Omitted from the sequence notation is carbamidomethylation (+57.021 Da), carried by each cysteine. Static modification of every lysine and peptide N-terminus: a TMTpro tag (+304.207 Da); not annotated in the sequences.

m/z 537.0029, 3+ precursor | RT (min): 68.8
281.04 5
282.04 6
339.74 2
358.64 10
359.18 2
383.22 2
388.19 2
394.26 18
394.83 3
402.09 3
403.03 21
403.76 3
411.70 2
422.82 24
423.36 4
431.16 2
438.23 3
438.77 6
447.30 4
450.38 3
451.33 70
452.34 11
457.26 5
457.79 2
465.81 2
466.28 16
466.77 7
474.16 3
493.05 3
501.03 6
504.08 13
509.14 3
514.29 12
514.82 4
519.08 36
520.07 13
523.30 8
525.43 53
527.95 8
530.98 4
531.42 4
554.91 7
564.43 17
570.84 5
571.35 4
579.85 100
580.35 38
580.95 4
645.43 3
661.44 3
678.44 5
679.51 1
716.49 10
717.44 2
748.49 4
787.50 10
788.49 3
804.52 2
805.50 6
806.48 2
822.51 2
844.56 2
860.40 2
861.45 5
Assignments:
451.33,y1 +K
564.43,y2 +L
678.44,y3 +N
822.51,y5 +GS
447.30,y6(2+) +A
645.43,b4
716.49,b5 +A
358.64,b5(2+)
787.50,b6 +A
394.26,b6(2+)
844.56,b7 +G
422.82,b7(2+)
466.28,b8(2+) +S
579.85,b10(2+) +NL
514.29,b9-H2O(2+)
452.34,y1 M+1
679.51,y3 M+1
717.44,b5 M+1
788.49,b6 M+1
Match: VLGAAAGSNLK
Estimated confidence: 0.99
Other contenders: none
Mods: only the fixed ones
Chemical formula: C59[13C]14H127N15[15N]4O20
Error: +0.8 ppm
Matched intensity: 50%
Bonds covered: 7 of 10
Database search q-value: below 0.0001
Protein: Peptidase S8/S53 domain-containing protein (KY5_5080, A0A291QEW0)
Measured neutral mass: 1607.987 Da
Order not shown by the fragments: V1-A4

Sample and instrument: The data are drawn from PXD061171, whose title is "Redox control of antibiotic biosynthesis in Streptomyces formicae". This one is from Streptomyces formicae. Conditions of this sample: material: whole-cell biomass; medium: SFM agar; time: 5 days growth. Digestion enzyme: trypsin. Instrument used: Orbitrap Eclipse. Fragmentation used: CID. Expect fragment mass errors of up to 0.5 m/z.